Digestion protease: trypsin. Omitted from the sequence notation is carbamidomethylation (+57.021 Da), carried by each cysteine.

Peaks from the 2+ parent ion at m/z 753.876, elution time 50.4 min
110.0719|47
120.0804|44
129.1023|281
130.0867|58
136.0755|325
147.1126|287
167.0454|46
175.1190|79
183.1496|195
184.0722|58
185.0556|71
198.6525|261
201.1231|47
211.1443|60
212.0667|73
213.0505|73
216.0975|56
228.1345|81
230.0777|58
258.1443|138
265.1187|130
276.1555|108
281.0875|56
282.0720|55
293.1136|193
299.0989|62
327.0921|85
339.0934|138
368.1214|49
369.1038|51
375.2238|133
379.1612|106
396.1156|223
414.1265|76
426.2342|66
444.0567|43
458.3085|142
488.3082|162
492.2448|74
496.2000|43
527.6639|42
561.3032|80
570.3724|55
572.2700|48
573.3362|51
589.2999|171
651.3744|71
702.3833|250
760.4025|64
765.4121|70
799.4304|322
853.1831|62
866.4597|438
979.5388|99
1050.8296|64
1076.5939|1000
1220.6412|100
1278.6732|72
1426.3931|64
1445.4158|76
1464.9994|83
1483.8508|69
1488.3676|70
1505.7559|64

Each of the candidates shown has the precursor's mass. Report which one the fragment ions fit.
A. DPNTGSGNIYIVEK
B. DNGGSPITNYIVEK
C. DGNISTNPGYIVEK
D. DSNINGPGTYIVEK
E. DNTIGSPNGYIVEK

Chosen: B (DNGGSPITNYIVEK). The number of matched b and y ions is 5 for A, 11 for B, 6 for C, 5 for D and 6 for E.

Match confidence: 99%
Explained peaks:
147.11	y1
276.16	y2
375.22	y3
488.31	y4
651.37	y5
765.41	y6
866.46	y7
979.54	y8
1076.59	y9
1220.64	y11
230.08	b2
129.10	y1-H2O
130.09	y1-NH3
258.14	y2-H2O
212.07	b2-H2O
213.05	b2-NH3
327.09	b4-NH3
414.13	b5-NH3
183.15	internal PI-CO
211.14	internal PI
216.10	internal TN
379.16	internal TNY
426.23	internal PITN
492.24	internal ITNY
589.30	internal PITNY
702.38	internal PITNYI
136.08	imm. Y